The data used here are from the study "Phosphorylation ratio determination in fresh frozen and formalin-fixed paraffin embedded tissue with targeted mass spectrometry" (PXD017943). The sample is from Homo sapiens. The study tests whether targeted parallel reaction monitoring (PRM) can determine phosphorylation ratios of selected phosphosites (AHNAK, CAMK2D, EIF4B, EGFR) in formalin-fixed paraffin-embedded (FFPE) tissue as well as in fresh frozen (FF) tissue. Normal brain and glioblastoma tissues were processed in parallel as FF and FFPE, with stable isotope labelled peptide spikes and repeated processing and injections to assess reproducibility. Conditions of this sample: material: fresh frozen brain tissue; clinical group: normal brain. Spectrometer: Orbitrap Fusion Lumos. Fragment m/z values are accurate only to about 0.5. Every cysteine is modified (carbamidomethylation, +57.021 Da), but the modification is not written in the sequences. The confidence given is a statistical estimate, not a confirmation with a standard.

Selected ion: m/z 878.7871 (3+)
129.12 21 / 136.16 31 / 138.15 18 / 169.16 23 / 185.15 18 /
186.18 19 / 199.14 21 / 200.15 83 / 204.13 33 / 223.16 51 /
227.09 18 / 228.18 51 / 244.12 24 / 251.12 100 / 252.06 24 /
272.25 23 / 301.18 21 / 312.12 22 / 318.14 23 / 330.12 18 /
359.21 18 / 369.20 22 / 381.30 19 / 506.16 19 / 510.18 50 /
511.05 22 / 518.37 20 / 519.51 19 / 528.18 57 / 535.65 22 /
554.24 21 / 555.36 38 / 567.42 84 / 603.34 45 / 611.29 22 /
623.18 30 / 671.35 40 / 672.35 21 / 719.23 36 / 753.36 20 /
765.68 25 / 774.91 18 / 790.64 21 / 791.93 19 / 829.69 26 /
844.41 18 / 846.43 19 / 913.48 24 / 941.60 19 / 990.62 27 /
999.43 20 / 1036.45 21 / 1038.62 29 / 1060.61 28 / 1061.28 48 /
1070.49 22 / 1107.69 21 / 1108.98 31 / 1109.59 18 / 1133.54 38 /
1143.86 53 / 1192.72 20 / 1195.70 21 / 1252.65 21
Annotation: no ion series assigned
First choice: unassigned